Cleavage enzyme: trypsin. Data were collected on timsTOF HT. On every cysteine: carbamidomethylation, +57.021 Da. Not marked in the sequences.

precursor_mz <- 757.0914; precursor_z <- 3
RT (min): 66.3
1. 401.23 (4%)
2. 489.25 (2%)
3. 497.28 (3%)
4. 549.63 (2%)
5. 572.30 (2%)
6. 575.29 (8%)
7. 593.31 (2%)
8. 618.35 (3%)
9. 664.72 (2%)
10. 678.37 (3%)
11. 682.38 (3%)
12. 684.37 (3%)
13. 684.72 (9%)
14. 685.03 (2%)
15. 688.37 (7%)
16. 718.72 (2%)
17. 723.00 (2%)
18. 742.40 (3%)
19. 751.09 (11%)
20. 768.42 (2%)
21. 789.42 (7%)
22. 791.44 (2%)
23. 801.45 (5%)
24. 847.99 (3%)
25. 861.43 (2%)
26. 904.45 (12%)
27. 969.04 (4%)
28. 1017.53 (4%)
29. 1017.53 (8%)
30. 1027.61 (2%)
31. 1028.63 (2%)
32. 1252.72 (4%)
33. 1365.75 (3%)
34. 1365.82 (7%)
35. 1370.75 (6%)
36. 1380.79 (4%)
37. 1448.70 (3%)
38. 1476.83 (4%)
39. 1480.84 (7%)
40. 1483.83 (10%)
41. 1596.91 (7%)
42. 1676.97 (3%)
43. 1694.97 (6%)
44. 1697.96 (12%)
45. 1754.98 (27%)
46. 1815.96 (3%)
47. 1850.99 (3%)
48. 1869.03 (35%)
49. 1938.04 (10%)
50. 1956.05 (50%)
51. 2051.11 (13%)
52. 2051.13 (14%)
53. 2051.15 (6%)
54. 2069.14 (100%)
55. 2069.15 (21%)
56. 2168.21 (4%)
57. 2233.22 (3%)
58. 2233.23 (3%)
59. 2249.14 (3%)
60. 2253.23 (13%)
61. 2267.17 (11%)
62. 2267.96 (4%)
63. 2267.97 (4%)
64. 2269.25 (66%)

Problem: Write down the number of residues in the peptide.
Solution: 22 amino acid residues.

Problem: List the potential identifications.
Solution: TVLSNGTIIKGPAIDTIQNTGR
Match probability: 0.99

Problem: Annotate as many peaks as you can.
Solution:
401.23 → b4
497.28 → b5-H2O
572.30 → b6
575.29 → y5
593.31 → y11++
618.35 → b13-NH3++
688.37 → y6
751.09 → precursor-H2O+++
768.42 → b8-H2O
789.42 → y7
791.44 → b16++
847.99 → b17++
904.45 → y8
969.04 → b19++
1017.53 → y9
1027.61 → b10
1028.63 → b10 isotope
1252.72 → b13
1365.82 → b14
1370.75 → y13
1480.84 → b15
1483.83 → y14
1596.91 → y15
1676.97 → b17-H2O
1694.97 → b17
1697.96 → y16
1754.98 → y17
1850.99 → y18-H2O
1869.03 → y18
1938.04 → y19-H2O
1956.05 → y19
2051.13 → y20-H2O
2069.14 → y20
2168.21 → y21
2269.25 → precursor

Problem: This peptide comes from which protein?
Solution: Uncharacterized protein (A0A6M4B9V7, Pseudomonas phage), residues 112 to 133.

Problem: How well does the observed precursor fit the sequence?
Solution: Since the calculated m/z is 757.0885, the error works out to +3.8 ppm.

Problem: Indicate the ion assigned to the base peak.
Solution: At m/z 2069.14: y20, corresponding to the last 20 residues (LSNGTIIKGPAIDTIQNTGR), charge 1+.